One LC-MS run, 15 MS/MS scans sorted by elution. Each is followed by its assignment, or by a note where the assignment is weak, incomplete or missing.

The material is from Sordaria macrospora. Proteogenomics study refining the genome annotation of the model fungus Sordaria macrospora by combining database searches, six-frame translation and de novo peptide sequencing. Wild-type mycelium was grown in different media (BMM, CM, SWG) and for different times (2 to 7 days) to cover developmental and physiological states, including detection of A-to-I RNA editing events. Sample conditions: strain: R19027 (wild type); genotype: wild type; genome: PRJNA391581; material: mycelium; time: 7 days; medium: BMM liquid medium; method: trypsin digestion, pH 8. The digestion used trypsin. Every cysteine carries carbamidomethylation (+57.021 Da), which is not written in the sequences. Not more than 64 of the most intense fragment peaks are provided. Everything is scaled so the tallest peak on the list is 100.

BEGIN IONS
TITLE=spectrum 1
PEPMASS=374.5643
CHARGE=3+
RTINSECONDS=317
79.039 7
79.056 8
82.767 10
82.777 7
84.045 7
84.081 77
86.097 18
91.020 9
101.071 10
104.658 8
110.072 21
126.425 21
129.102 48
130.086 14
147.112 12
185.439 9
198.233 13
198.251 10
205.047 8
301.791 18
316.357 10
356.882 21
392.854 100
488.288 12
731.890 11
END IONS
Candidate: KLAHALNVQK [60%]
Identified fragments:
y1: 147.112
y4: 488.288
y1-H2O: 129.102
y1-NH3: 130.086
imm(Q-NH3): 84.045
imm(K-NH3): 84.081
imm(L/I): 86.097
imm(Q): 101.071
imm(H): 110.072

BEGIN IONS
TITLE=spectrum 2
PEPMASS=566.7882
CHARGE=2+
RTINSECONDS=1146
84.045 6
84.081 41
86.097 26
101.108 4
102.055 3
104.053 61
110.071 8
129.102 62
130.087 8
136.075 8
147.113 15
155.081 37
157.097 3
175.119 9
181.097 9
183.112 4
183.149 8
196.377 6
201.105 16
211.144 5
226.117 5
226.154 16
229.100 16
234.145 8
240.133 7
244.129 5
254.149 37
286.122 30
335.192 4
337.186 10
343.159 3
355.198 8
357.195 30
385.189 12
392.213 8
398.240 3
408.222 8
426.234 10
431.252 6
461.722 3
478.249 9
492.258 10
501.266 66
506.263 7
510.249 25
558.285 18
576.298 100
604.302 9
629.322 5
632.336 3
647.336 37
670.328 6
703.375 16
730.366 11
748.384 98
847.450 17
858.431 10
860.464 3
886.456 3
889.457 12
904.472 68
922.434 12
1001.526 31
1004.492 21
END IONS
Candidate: MPGVTAPSGTSK [99%]
Chemical formula: C47H81N13O17S
Identified fragments:
y1: 147.113
y2: 234.145
y3: 335.192
y4: 392.213
y6: 576.298
y7: 647.336
y8: 748.384
y9: 847.450
y10: 904.472
y11: 1001.526
y11++: 501.266
b2: 229.100
b3: 286.122
b4: 385.189
y1-H2O: 129.102
y1-NH3: 130.087
y6-H2O: 558.285
y7-H2O: 629.322
y8-H2O: 730.366
y10-H2O: 886.456
y11-H2O++: 492.258
a2: 201.105
a4: 357.195
int(PG): 155.081
int(GV): 157.097
int(PGV): 254.149
int(PSGT): 343.159
int(PGVT): 355.198
int(PGVTA): 426.234
imm(K-NH3): 84.081
imm(K): 101.108
imm(M): 104.053

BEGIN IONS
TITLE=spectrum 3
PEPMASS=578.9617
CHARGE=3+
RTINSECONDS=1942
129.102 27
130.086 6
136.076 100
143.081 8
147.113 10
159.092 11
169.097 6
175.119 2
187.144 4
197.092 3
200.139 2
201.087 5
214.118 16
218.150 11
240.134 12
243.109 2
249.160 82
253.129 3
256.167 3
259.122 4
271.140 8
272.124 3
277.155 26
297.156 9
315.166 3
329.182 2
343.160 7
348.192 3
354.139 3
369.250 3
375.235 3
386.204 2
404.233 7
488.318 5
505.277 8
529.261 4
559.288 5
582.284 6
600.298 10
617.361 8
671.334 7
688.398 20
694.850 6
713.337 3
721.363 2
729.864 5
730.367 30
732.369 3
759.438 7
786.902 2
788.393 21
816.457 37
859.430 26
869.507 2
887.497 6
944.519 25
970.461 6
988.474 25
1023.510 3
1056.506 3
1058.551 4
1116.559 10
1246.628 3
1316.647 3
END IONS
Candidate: YLAAAEKEAGPETWAK [99%]
Chemical formula: C79H119N19O25
Identified fragments:
y1: 147.113
y2: 218.150
y3: 404.233
y4: 505.277
y7: 788.393
y8: 859.430
y9: 988.474
y10: 1116.559
y12: 1316.647
y14++: 729.864
b2: 277.155
b3: 348.192
y1-H2O: 129.102
y1-NH3: 130.086
y2-H2O: 200.139
y9-H2O: 970.461
a2: 249.160
int(AA): 143.081
int(AE): 201.087
int(AAA): 214.118
int(LAA): 256.167
int(AAE): 272.124
int(AEK): 329.182
int(AAAE): 343.160
int(KEAG): 386.204
imm(Y): 136.076
imm(W): 159.092

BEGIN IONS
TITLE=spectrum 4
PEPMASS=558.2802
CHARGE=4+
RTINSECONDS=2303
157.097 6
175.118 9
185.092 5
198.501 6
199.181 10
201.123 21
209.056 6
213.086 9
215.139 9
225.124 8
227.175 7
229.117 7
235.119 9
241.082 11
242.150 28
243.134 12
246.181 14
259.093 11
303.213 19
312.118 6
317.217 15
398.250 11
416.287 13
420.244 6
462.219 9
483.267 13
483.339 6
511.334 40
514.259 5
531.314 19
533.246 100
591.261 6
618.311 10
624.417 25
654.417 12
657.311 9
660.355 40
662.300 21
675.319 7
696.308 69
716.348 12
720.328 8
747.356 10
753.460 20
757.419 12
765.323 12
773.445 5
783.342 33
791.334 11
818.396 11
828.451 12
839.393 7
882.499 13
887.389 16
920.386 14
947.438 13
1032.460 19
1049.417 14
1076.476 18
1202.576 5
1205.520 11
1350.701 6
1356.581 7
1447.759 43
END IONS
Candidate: NRFDYSPPHNQTLEDVAVK [99%]
Chemical formula: C98H148N28O32
Identified fragments:
y2: 246.181
y3: 317.217
y4: 416.287
y5: 531.314
y6: 660.355
y7: 773.445
y12: 1350.701
y13: 1447.759
b4: 533.246
b5: 696.308
b6: 783.342
b6-H2O: 765.323
b12-H2O++: 720.328
int(SP-CO): 157.097
int(SP): 185.092
int(TL): 215.139
int(LE-H2O): 225.124
int(PH): 235.119
int(LE): 243.134
int(PPHNQT): 675.319
Further peaks fit a co-eluting peptide: RLQLLEEEAEEADK (3+), giving b3 398.250, y4 462.219, b4 511.334, y5 591.261, b5 624.417, y6 662.300, b6 753.460, b7 882.499, y8 920.386

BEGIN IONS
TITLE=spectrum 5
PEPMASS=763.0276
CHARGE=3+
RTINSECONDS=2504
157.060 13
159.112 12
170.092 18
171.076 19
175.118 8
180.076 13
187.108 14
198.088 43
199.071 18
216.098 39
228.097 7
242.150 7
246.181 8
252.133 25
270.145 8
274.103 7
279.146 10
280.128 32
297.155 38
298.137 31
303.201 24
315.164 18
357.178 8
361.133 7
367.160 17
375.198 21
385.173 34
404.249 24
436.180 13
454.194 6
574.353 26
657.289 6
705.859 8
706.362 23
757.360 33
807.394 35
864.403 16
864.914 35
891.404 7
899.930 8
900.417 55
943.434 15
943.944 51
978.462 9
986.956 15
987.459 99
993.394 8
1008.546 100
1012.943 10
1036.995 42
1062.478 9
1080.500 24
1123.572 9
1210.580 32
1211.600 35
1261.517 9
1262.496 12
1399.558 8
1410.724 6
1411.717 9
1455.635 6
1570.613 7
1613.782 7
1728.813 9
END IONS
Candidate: QSVSSADSDSLSDYRDGLTGVK [99%]
Chemical formula: C93H151N27O40
Identified fragments:
y2: 246.181
y3: 303.201
y4: 404.249
y6: 574.353
y9: 1008.546
y10: 1123.572
y13: 1410.724
y13++: 705.859
y16++: 864.403
y17++: 899.930
y18++: 943.434
y19++: 986.956
b2: 216.098
b3: 315.164
y17-NH3++: 891.404
b2-H2O: 198.088
b2-NH3: 199.071
b3-H2O: 297.155
b3-NH3: 298.137
b4-NH3: 385.173
b7-H2O: 657.289
b13-H2O: 1261.517
b13-NH3: 1262.496
b20-NH3++: 1012.943
b21-NH3++: 1062.478
parent-NH3+++: 757.360
int(SV-CO): 159.112
int(SV): 187.108
int(SAD): 274.103
int(SSAD): 361.133
y13 isotope: 1411.717

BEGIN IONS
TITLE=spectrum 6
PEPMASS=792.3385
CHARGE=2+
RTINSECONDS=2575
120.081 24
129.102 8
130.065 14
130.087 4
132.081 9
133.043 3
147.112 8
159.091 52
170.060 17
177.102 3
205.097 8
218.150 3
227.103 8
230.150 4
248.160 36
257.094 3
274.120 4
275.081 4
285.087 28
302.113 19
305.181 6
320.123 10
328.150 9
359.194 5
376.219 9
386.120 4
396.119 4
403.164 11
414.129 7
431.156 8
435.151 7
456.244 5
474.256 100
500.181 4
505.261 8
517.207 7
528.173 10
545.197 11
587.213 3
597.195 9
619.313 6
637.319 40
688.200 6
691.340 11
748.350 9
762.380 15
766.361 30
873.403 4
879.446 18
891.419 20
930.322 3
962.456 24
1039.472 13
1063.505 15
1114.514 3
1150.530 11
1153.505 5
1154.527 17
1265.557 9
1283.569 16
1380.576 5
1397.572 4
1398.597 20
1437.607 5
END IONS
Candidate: WDENCIEYPETK [99%]
Chemical formula: C69H98N16O25S
Identified fragments:
y1: 147.112
y2: 248.160
y4: 474.256
y5: 637.319
y6: 766.361
y7: 879.446
y8: 1039.472
y9: 1153.505
b2: 302.113
b3: 431.156
b4: 545.197
y1-H2O: 129.102
y1-NH3: 130.087
y2-H2O: 230.150
y3-H2O: 359.194
y4-H2O: 456.244
y5-H2O: 619.313
y6-H2O: 748.350
b4-NH3: 528.173
b5-NH3: 688.200
b7-NH3: 930.322
a2: 274.120
a3: 403.164
a4: 517.207
int(PE): 227.103
int(NC): 275.081
int(PET): 328.150
imm(C(cam)): 133.043
imm(W): 159.091

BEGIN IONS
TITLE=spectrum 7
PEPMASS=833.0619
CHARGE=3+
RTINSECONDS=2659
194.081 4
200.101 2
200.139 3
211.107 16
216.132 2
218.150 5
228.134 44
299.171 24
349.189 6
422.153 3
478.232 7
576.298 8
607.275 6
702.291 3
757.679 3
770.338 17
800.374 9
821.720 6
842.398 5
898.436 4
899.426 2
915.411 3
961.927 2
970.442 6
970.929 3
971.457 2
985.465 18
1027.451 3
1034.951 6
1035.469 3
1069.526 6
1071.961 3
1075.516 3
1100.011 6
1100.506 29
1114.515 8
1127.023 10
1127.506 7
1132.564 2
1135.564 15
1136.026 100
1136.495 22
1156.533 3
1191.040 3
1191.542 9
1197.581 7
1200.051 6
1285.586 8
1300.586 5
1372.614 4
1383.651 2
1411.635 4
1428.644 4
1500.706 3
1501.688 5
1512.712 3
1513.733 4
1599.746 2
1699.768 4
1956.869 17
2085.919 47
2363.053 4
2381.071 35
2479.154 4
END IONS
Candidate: VQALEQERDQWESKYEEMAK [99%]
Chemical formula: C107H165N29O38S
Identified fragments:
y2: 218.150
y3: 349.189
y4: 478.232
y5: 607.275
y6: 770.338
y7: 898.436
y8: 985.465
y9: 1114.515
y10: 1300.586
y11: 1428.644
y13: 1699.768
y15: 1956.869
y16: 2085.919
y17++: 1100.011
b2: 228.134
b3: 299.171
b9: 1069.526
b10: 1197.581
b11: 1383.651
b12: 1512.712
b13: 1599.746
b13++: 800.374
y16-NH3++: 1034.951
y19-NH3: 2381.071
y19-NH3++: 1191.040
b2-NH3: 211.107
a2: 200.139
int(QA): 200.101
int(SK): 216.132
int(YEE): 422.153

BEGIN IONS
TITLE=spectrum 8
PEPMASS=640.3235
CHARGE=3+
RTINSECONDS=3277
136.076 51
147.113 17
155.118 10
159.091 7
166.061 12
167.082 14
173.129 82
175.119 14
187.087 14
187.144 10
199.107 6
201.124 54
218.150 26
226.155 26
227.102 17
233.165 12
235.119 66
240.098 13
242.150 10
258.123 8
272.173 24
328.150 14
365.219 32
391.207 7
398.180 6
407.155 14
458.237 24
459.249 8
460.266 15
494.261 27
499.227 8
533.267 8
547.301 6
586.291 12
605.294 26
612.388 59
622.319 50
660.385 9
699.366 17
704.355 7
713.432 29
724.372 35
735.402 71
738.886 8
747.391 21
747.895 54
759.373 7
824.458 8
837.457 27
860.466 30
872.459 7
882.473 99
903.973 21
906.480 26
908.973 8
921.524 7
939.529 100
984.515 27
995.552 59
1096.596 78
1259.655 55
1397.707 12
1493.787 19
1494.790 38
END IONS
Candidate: VSGTDAFSSQPETPGIGLR [60%]
Identified fragments:
y1: 175.119
y6: 612.388
y7: 713.432
y9: 939.529
y8-H2O: 824.458
y9-H2O: 921.524
Further peaks fit a co-eluting peptide: LSPKPHYTLFLQEFAK (3+), giving y1 147.113, b2 201.124, y2 218.150, y3 365.219, y4 494.261, y5 622.319, b6 660.385, y6 735.402, y7 882.473, y8 995.552, y9 1096.596, y12 1493.787

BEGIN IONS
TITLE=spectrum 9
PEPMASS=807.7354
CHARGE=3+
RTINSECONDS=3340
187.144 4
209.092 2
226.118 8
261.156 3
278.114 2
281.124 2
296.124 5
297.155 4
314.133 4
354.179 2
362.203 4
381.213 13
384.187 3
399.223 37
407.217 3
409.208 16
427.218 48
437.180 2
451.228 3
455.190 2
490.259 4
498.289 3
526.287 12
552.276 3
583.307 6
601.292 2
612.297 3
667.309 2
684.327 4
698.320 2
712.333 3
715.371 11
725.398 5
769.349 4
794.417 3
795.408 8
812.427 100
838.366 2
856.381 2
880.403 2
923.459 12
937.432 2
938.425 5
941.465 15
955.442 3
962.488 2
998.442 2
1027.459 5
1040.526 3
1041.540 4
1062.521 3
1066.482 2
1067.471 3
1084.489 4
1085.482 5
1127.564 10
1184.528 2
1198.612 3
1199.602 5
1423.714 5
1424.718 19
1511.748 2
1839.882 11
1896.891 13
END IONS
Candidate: [Gln->pyro-Glu]-QTTIVGPGSSSPQASVEPPQQTNK [99%]
Chemical formula: C102H165N29O39
Identified fragments:
y2: 261.156
y3: 362.203
y4: 490.259
y6: 715.371
y7: 812.427
y8: 941.465
y9: 1040.526
y10: 1127.564
y11: 1198.612
y13: 1423.714
b3: 314.133
b4: 427.218
b5: 526.287
b6: 583.307
y5-NH3: 601.292
y7-H2O: 794.417
y7-NH3: 795.408
y8-H2O: 923.459
b3-H2O: 296.124
b4-H2O: 409.208
a4: 399.223
a5: 498.289
int(PQ): 226.118
int(PQA): 297.155
int(SPQA): 384.187
int(PPQQ): 451.228
int(PPQQT): 552.276
int(PQASVE): 612.297

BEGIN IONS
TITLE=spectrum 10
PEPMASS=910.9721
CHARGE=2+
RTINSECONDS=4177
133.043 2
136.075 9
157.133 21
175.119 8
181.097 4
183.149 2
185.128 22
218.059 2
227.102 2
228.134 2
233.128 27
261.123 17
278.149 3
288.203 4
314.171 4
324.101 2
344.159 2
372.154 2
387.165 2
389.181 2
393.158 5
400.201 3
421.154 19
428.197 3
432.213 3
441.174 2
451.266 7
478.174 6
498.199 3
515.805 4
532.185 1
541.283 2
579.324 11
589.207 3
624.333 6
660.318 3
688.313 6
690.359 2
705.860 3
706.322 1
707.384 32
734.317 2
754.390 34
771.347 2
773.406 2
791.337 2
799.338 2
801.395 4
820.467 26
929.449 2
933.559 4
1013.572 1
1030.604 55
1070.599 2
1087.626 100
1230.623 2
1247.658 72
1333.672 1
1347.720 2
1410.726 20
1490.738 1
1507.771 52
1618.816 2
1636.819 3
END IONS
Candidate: ALEPYCGPIIQQYIR [99%]
Chemical formula: C83H129N21O23S
Identified fragments:
y1: 175.119
y2: 288.203
y3: 451.266
y4: 579.324
y5: 707.384
y6: 820.467
y7: 933.559
y8: 1030.604
y8++: 515.805
y9: 1087.626
y10: 1247.658
y10++: 624.333
y11: 1410.726
y11++: 705.860
y12: 1507.771
y12++: 754.390
y13: 1636.819
b2: 185.128
b3: 314.171
b6: 734.317
b7: 791.337
y5-NH3: 690.359
y8-NH3: 1013.572
y9-NH3: 1070.599
y10-NH3: 1230.623
y12-NH3: 1490.738
y13-H2O: 1618.816
a2: 157.133
a6: 706.322
int(CG): 218.059
int(EP): 227.102
int(PY-CO): 233.128
int(PY): 261.123
int(YC): 324.101
int(PYC): 421.154
int(CGPI): 428.197
int(PYCG): 478.174
int(PYCGPI): 688.313
imm(C(cam)): 133.043
imm(Y): 136.075

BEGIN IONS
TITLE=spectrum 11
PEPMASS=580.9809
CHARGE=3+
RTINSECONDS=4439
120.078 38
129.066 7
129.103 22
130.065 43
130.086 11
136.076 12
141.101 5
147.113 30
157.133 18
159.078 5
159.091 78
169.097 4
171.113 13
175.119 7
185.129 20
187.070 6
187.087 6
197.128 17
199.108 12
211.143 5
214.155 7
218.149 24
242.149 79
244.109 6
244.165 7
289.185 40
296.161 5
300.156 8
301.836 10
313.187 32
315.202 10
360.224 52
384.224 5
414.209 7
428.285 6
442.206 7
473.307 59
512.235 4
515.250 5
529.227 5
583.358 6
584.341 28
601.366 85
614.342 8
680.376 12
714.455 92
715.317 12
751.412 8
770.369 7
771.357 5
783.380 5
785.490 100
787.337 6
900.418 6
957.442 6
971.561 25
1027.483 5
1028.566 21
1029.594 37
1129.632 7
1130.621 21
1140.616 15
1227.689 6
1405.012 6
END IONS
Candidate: GAIADSPTGWALQIAAAK [99%]
Chemical formula: C78H125N21O24
Identified fragments:
y1: 147.113
y2: 218.149
y3: 289.185
y4: 360.224
y5: 473.307
y6: 601.366
y7: 714.455
y8: 785.490
y9: 971.561
y11: 1129.632
b2: 129.066
b3: 242.149
b4: 313.187
b6: 515.250
b9: 770.369
b11: 1027.483
y1-H2O: 129.103
y1-NH3: 130.086
y6-NH3: 584.341
a3: 214.155
int(AI-CO): 157.133
int(TG): 159.078
int(PT-CO): 171.113
int(AI): 185.129
int(AD): 187.070
int(PT): 199.108
int(GW): 244.109
int(IAD): 300.156
int(QIAA): 384.224
int(PTGW): 442.206
imm(W): 159.091

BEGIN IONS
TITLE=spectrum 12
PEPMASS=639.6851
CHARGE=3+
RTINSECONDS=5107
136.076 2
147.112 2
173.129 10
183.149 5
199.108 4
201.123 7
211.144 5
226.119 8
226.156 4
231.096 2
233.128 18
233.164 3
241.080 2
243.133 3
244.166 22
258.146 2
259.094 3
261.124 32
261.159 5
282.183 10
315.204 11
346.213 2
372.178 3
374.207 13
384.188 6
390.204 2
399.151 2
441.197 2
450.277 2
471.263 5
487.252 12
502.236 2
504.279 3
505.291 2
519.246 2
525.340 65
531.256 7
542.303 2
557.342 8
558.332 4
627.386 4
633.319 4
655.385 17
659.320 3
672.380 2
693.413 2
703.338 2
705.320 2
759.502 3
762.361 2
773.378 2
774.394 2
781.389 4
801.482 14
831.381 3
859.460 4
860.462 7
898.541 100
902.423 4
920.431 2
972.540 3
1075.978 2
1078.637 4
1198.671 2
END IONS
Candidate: SGVFLEESAVPYIPIAPK [99%]
Chemical formula: C91H141N19O26
Identified fragments:
y1: 147.112
y2: 244.166
y3: 315.204
y5: 525.340
y7: 801.482
y8: 898.541
b5: 504.279
b6: 633.319
b7: 762.361
b9: 920.431
y2-H2O: 226.156
b3-H2O: 226.119
b8-H2O: 831.381
b9-H2O: 902.423
int(IP-CO): 183.149
int(IP): 211.144
int(PY-CO): 233.128
int(FL-CO): 233.164
int(LE): 243.133
int(SAV): 258.146
int(PY): 261.124
int(FL): 261.159
int(PYI): 374.207
imm(Y): 136.076
Further peaks fit a co-eluting peptide: EEFLSLPQISTNPLATR (3+), giving b4 519.246, y5 557.342, y8 859.460, y9 972.540

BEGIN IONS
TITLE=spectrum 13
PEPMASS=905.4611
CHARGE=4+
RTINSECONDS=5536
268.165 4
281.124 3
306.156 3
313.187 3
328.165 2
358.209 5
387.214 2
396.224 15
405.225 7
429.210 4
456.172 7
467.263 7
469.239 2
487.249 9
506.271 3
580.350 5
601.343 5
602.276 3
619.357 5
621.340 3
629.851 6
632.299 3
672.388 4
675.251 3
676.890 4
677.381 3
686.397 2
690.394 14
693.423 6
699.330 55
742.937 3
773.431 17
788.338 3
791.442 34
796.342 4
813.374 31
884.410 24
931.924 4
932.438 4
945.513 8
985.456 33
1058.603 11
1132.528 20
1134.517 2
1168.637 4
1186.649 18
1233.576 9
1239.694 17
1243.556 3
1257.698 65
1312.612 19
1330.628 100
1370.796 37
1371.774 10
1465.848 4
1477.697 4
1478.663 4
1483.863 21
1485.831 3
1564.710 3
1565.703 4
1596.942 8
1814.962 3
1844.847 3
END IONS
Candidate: PHAVTIATPGLQALILCGPGSSFPTFTANPDENPK [60%]; alternatively HPAVTIATPGLQALILCGPGSSFPTFTANPDENPK [40%]
Identified fragments under the best match:
y3: 358.209
y4: 487.249
y5: 602.276
y6: 699.330
y7: 813.374
y8: 884.410
y9: 985.456
y10: 1132.528
y11: 1233.576
y12: 1330.628
y13: 1477.697
y14: 1564.710
y18++: 931.924
b3: 306.156
b4: 405.225
b5: 506.271
b6: 619.357
b7: 690.394
b8: 791.442
b8++: 396.224
b10: 945.513
b11: 1058.603
b12: 1186.649
b13: 1257.698
b14: 1370.796
b15: 1483.863
b16: 1596.942
y4-H2O: 469.239
y7-NH3: 796.342
y12-H2O: 1312.612
y18-H2O: 1844.847
b4-H2O: 387.214
b6-H2O: 601.343
b7-H2O: 672.388
b8-H2O: 773.431
b12-H2O: 1168.637
b13-H2O: 1239.694
b14-H2O++: 676.890
b14-NH3++: 677.381
b15-H2O: 1465.848
int(PGL): 268.165
int(LQA): 313.187
int(NPDE): 456.172
int(PGLQA): 467.263
int(PGLQAL): 580.350
int(PTFTAN): 632.299
y14 isotope: 1565.703

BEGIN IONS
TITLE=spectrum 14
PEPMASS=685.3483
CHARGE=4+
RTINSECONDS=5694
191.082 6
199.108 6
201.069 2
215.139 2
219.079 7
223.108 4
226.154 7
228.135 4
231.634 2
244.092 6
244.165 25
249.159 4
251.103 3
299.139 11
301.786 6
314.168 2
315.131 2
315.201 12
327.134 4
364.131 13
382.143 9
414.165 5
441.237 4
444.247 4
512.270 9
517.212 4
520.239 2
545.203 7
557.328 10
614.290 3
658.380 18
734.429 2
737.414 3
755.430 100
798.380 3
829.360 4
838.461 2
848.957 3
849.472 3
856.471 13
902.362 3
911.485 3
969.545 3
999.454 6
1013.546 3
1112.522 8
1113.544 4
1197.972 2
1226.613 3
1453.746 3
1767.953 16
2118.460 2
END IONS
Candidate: MSYYLNEAANDLRDLLTPTLEAPK [90%]
Chemical formula: C121H192N30O40S
Identified fragments:
y2: 244.165
y3: 315.201
y4: 444.247
y5: 557.328
y6: 658.380
y7: 755.430
y8: 856.471
y9: 969.545
b2: 219.079
b3: 382.143
b4: 545.203
y2-H2O: 226.154
y7-H2O: 737.414
y8-H2O: 838.461
b2-H2O: 201.069
b3-H2O: 364.131
a2: 191.082
a4: 517.212
int(TP): 199.108
int(LT): 215.139
int(SY-CO): 223.108
int(LN): 228.135
int(NE): 244.092
int(SY): 251.103
int(YY-CO): 299.139
int(LEA): 314.168
int(NEA): 315.131
int(YY): 327.134
int(SYY): 414.165
int(PTLE): 441.237
int(PTLEA): 512.270
int(YLNE): 520.239

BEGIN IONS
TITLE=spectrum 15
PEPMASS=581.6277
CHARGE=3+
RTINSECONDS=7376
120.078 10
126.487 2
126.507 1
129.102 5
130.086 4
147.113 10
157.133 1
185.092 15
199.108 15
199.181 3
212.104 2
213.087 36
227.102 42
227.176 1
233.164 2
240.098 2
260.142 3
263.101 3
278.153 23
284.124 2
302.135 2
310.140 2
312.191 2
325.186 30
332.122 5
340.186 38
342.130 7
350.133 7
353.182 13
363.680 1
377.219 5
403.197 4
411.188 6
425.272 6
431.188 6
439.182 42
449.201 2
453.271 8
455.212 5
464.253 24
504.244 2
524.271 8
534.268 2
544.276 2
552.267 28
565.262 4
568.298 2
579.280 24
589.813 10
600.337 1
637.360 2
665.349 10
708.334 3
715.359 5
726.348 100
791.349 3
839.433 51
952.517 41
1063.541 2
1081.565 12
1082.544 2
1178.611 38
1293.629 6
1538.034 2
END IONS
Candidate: [Gln->pyro-Glu]-QGALPDPELIFDSVMK [99%]
Chemical formula: C79H123N17O25S
Identified fragments:
y1: 147.113
y2: 278.153
y3: 377.219
y4: 464.253
y5: 579.280
y6: 726.348
y6++: 363.680
y7: 839.433
y8: 952.517
y9: 1081.565
y10: 1178.611
y10++: 589.813
y11: 1293.629
b3: 240.098
b4: 353.182
b6: 565.262
y1-H2O: 129.102
y1-NH3: 130.086
y2-H2O: 260.142
y6-H2O: 708.334
y9-H2O: 1063.541
a3: 212.104
a4: 325.186
int(PD-CO): 185.092
int(PE-CO): 199.108
int(LI-CO): 199.181
int(PD): 213.087
int(PE): 227.102
int(LI): 227.176
int(FD): 263.101
int(DSV-H2O): 284.124
int(DSV): 302.135
int(PDP): 310.140
int(FDS-H2O): 332.122
int(PEL): 340.186
int(DPE): 342.130
int(FDS): 350.133
int(PDPE): 439.182
int(FDSV): 449.201
int(PELI): 453.271
int(DPEL): 455.212
int(PDPEL): 552.267
int(PELIF): 600.337
int(PDPELI): 665.349